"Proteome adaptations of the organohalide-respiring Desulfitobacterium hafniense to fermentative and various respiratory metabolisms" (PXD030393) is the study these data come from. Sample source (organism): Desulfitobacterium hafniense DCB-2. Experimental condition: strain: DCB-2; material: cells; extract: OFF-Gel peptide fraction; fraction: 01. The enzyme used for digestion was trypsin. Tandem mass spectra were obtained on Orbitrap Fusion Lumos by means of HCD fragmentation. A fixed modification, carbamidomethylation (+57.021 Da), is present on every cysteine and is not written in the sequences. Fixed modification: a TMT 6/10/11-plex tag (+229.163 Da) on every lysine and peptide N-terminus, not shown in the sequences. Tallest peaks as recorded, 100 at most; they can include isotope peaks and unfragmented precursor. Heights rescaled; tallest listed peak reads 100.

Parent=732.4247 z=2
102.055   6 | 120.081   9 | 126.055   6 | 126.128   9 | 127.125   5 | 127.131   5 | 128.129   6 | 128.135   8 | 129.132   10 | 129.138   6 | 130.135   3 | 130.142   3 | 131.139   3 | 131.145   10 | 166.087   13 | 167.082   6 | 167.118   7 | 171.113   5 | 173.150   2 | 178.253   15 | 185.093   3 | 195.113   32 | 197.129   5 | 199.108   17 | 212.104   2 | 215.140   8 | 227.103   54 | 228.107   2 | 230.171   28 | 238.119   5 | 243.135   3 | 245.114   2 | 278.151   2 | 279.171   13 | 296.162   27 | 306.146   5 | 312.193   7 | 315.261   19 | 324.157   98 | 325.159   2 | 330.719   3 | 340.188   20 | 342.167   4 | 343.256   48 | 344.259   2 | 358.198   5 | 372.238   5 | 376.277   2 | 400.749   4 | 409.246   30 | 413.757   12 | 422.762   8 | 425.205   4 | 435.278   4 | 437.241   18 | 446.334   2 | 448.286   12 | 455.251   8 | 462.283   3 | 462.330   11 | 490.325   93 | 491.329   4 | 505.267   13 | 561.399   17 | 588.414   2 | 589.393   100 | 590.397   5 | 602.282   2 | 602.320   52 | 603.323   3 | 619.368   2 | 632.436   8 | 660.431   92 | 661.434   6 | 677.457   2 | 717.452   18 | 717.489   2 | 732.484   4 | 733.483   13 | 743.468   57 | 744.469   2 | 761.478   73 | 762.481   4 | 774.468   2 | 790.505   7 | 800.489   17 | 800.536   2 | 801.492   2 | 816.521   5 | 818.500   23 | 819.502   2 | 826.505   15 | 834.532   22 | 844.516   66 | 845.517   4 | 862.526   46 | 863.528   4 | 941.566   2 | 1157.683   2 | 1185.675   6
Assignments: 166.087 [y1 +F], 279.171 [y2 +I], 505.267 [y4 +PE], 602.320 [y5 +P], 343.256 [b1 +L], 490.325 [b2 +F], 589.393 [b3 +V], 660.431 [b4 +A], 761.478 [b5 +T], 862.526 [b6 +T], 1185.675 [b9 +PPE], 743.468 [b5-H2O], 844.516 [b6-H2O], 941.566 [b7-H2O], 315.261 [a1], 462.330 [a2], 561.399 [a3], 632.436 [a4], 733.483 [a5], 834.532 [a6], 1157.683 [a9], 167.118 [int PP-CO], 171.113 [int VA], 195.113 [int PP], 199.108 [int TP], 215.140 [int EI-CO], 227.103 [int PE], 243.135 [int EI], 278.151 [int TPP-H2O], 296.162 [int TPP], 306.146 [int PPE-H2O], 324.157 [int PPE], 340.188 [int PEI], 425.205 [int TPPE], 437.241 [int PPEI], 102.055 [imm(E)], 120.081 [imm(F)], 230.171 [cleaved tag], 126.128 [reporter], 127.125 [reporter], 127.131 [reporter], 128.129 [reporter], 128.135 [reporter], 129.132 [reporter], 129.138 [reporter], 130.135 [reporter], 130.142 [reporter], 131.139 [reporter], 131.145 [reporter], 228.107 [int PE 13C], 325.159 [int PPE 13C], 344.259 [b1 13C], 491.329 [b2 13C], 590.397 [b3 13C], 603.323 [y5 13C], 661.434 [b4 13C], 744.469 [b5-H2O 13C], 762.481 [b5 13C], 845.517 [b6-H2O 13C], 863.528 [b6 13C]
Hits:
1. LFVATTPPEIF, probability 0.99
PTMs: only the fixed ones | Calculated monoisotopic mass: 1462.8275 Da | Matched intensity: 83% | Bonds covered: 9 of 10 | Protein match: Transcriptional regulator, XRE family (Dhaf_1035, B8FZM1) | Precursor neutral mass: 1462.835 Da